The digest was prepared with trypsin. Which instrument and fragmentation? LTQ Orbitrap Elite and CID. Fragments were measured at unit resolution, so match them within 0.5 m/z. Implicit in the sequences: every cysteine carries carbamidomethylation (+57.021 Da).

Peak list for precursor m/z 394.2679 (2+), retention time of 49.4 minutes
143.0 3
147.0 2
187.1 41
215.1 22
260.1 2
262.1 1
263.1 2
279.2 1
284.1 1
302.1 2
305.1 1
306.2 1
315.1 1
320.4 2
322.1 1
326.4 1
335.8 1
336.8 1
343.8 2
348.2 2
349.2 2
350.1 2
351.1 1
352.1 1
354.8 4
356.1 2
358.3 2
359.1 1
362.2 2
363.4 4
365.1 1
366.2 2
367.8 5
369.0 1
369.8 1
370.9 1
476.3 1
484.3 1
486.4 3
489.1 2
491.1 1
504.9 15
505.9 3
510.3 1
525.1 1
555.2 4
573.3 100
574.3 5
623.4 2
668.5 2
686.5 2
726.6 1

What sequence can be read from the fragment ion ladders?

The precursor is at m/z 394.2679, its charge is 2+, and its neutral mass is 786.521 Da.

y series read C-terminus first; origin at water plus a proton (19.018):
y2 260.1: +241.1 = maybe K/Q + L/I; order not shown
y4 486.4: +226.3 = maybe E + P, or L/I + L/I; order not shown
y5 573.3: +86.9 = S
y6 686.5: +113.2 = L/I
Mass difference, last y ion to MH+: 101.0 = T

Take a proton (1.007) as the start and read the b series from the N-terminus:
b2 215.1: +214.1 = maybe D + V, or L/I + T; order not shown
b3 302.1: +87.0 = S

Combined: TLS[gap 226.3][gap 241.1]. These steps give only the mass of each gap. L = Leu or Ile.

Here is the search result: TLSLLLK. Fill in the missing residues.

- LL: calculated 226.168, observed 226.3
- LK: calculated 241.179, observed 241.1
Total: 786.521 Da calculated, 786.521 Da from the precursor.

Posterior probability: 98%
Interpreted peaks: 187.1 a2, 215.1 b2, 260.1 y2, 302.1 b3, 486.4 y4, 573.3 y5, 574.3 y5 M+1, 623.4 b6-H2O, 686.5 y6